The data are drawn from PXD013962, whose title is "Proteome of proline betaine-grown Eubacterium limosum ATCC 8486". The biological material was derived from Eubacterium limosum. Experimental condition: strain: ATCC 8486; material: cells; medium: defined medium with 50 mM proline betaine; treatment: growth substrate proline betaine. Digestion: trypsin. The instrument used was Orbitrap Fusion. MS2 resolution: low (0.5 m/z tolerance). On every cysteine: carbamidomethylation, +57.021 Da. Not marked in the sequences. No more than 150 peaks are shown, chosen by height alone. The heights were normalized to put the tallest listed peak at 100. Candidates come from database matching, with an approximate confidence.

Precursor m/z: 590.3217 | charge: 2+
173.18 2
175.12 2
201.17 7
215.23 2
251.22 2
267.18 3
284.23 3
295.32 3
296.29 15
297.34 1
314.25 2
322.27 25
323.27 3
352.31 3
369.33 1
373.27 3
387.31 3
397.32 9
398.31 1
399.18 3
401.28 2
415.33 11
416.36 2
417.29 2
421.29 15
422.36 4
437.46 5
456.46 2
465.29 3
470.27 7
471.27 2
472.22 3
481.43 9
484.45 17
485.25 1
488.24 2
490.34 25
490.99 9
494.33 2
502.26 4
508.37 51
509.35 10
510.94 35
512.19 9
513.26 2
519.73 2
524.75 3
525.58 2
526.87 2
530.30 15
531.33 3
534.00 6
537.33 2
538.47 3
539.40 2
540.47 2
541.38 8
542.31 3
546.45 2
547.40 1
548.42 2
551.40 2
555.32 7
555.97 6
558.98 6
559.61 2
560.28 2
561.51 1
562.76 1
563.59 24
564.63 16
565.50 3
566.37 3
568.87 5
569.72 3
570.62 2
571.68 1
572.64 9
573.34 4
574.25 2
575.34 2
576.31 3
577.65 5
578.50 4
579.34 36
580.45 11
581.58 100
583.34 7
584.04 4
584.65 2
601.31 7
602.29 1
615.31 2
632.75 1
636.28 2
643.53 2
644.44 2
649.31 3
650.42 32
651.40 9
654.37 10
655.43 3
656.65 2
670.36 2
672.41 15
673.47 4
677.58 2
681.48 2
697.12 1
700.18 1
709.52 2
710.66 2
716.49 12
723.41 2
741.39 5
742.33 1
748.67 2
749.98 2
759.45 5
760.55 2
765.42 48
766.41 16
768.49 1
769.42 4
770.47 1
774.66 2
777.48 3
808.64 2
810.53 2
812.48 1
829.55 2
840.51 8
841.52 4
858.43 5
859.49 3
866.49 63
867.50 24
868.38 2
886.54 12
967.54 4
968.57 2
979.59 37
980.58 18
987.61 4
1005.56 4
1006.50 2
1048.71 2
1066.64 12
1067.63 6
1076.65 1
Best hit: ISLTDAASVFR (confidence 0.99)
Modifications: none
Precursor mass error: -0.6 ppm
Cleavages seen: 10 of 10
From protein: Type I-B CRISPR-associated protein Cas5 (B2M23_03895, A0AAC9QS55)
Location: 227-237
Protein's organism: Eubacterium limosum
Order taken from the database: none
Fragment annotation: 175.12 y1, 322.27 y2, 421.29 y3, 508.37 y4, 579.34 y5, 650.42 y6, 765.42 y7, 866.49 y8, 979.59 y9, 1066.64 y10, 201.17 b2, 314.25 b3, 415.33 b4, 530.30 b5, 601.31 b6, 672.41 b7, 759.45 b8, 858.43 b9, 1005.56 b10, 481.43 y9-H2O^2+, 296.29 b3-H2O, 397.32 b4-H2O, 583.34 b6-H2O, 654.37 b7-H2O, 741.39 b8-H2O, 840.51 b9-H2O, 987.61 b10-H2O, 387.31 a4, 573.34 a6, 490.34 y4-H2O or y9^2+, 581.58 prec-H2O^2+, 398.31 b4-H2O isotope, 416.36 b4 isotope, 422.36 y3 isotope, 509.35 y4 isotope, 531.33 b5 isotope, 580.45 y5 isotope, 602.29 b6 isotope, 651.40 y6 isotope, 655.43 b7-H2O isotope, 673.47 b7 isotope, 742.33 b8-H2O isotope, 760.55 b8 isotope, 766.41 y7 isotope, 841.52 b9-H2O isotope, 859.49 b9 isotope, 867.50 y8 isotope, 980.58 y9 isotope, 1006.50 b10 isotope, 1067.63 y10 isotope